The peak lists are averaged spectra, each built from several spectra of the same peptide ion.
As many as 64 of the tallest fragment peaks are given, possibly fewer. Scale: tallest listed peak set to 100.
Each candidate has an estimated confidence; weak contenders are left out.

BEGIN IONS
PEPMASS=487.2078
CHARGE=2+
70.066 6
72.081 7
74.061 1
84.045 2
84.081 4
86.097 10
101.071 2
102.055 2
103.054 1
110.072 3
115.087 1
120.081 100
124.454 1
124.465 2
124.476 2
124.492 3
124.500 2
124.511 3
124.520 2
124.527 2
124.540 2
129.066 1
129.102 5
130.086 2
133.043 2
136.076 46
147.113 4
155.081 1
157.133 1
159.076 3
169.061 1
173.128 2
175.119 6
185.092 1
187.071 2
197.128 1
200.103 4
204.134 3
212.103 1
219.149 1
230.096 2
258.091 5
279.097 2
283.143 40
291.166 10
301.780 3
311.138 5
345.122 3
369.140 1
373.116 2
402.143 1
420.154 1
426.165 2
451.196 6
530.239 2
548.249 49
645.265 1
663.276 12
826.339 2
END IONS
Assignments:
y(1) +K: 147.113
y(2) +G: 204.134
y(3) +S: 291.166
y(4) +C(cam): 451.196
y(5) +P: 548.249
y(6) +D: 663.276
y(7) +Y: 826.339
b(2) +FY: 311.138
b(3) +D: 426.165
y(1)-H2O: 129.102
y(1)-NH3: 130.086
y(5)-H2O: 530.239
y(6)-H2O: 645.265
a(2): 283.143
internal PC(cam)-CO: 230.096
internal PC(cam): 258.091
internal YD: 279.097
internal PC(cam)S: 345.122
internal DPC(cam): 373.116
internal PC(cam)SG: 402.143
P immonium: 70.066
K-NH3 immonium: 84.081
F immonium: 120.081
C(cam) immonium: 133.043
Y immonium: 136.076
Sequences that fit:
1. FYDPC(cam)SGK | 0.99
PTMs: carbamidomethylation on C5
Molecular formula: C43H60N10O14S
Calculated mass: 972.4011 Da
Backbone bonds with an ion: 7 of 7
Order not fixed by the main ion series: none

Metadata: Sample species: Escherichia coli. Fragmentation used: HCD.